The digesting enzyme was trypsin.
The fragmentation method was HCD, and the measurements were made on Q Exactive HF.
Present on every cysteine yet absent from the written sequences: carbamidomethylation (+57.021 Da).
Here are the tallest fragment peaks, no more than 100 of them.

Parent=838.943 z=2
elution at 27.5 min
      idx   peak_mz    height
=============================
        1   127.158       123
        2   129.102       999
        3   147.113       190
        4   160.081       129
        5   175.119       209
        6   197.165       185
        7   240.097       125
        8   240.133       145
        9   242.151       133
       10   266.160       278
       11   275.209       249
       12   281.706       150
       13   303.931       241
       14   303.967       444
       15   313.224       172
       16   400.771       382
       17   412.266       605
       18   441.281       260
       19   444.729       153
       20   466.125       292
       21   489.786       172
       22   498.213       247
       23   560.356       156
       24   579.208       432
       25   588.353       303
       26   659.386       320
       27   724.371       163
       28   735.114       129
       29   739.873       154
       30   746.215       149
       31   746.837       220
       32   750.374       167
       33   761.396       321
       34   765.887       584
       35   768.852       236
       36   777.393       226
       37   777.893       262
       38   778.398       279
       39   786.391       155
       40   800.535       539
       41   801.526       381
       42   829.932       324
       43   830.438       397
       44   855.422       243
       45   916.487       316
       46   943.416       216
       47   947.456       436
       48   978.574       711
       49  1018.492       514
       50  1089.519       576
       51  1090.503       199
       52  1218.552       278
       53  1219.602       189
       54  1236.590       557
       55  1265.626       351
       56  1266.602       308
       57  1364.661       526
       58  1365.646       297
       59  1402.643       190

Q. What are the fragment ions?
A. {"y1-H2O": 129.102, "y3": 412.266, "b15 2+": 765.887, "y10": 1089.519, "y11": 1236.590, "y13": 1364.661, "y9": 1018.492, "y8": 947.456, "prec-NH3 2+": 830.438, "b13": 1265.626, "prec-H2O 2+": 829.932, "y6": 761.396, "b7": 659.386, "b10": 916.487, "b6": 588.353, "b5": 441.281, "y2": 275.209, "y1": 147.113, "b3": 313.224, "a6": 560.356, "internal AIG": 242.151}

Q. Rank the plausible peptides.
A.
1) KAIGAFAAADSFDHKK (99%)

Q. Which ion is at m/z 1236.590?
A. m/z 1236.590 represents y11, namely the last 11 residues (FAAADSFDHKK), charge 1+.

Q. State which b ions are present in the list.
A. b3, b5, b6, b7, b10, b13 and b15.

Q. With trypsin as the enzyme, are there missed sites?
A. 2 missed, following K1 and K15.

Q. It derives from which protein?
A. Parvalbumin alpha (Pvalb, P32848), residues 14 to 29.